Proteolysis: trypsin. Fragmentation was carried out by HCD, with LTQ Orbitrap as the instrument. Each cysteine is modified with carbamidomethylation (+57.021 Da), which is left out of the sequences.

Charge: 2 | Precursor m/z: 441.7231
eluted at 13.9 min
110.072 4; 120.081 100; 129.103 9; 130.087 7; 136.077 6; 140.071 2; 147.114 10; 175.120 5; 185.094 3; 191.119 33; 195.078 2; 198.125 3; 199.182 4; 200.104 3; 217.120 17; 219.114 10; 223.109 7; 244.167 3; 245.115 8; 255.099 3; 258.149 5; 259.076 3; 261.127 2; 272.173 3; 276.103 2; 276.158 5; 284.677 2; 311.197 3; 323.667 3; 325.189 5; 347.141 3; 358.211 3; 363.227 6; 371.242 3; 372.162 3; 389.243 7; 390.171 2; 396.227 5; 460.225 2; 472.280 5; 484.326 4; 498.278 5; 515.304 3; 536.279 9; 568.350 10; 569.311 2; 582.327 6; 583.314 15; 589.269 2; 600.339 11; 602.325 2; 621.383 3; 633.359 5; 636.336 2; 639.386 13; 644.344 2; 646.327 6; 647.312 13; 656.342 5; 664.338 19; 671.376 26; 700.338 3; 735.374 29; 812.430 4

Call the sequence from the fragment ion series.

The neutral mass is 881.432 Da for the 2+ precursor at m/z 441.7231.

y ions, from the C-terminus, starting at water plus a proton (19.018):
y1 147.114: +128.096 = K
y2 276.158: +129.044 = E
y3 389.243: +113.085 = L/I
y4 536.279: +147.036 = M(+15.99)
y5 664.338: +128.059 = Q
y6 735.374: +71.036 = A
Step from the last y ion to MH+: 147.06 = F

Assigned peptide FAQM(ox)LEK, theoretical mass 881.432 Da. These steps cannot tell L from I.

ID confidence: almost certain
Ion assignments:
  147.114 y1 +K
  276.158 y2 +E
  389.243 y3 +L
  536.279 y4 +M(ox)
  664.338 y5 +Q
  735.374 y6 +A
  219.114 b2 +FA
  129.103 y1-H2O
  130.087 y1-NH3
  258.149 y2-H2O
  472.280 y4-CH4SO
  600.339 y5-CH4SO
  646.327 y5-H2O
  647.312 y5-NH3
  323.667 y5-H2O 2+
  671.376 y6-CH4SO
  191.119 a2
  200.104 int AQ
  261.127 int M(ox)L
  276.103 int QM(ox)
  347.141 int AQM(ox)
  372.162 int M(ox)LE-H2O
  390.171 int M(ox)LE
  460.225 int AQM(ox)L
  120.081 F immonium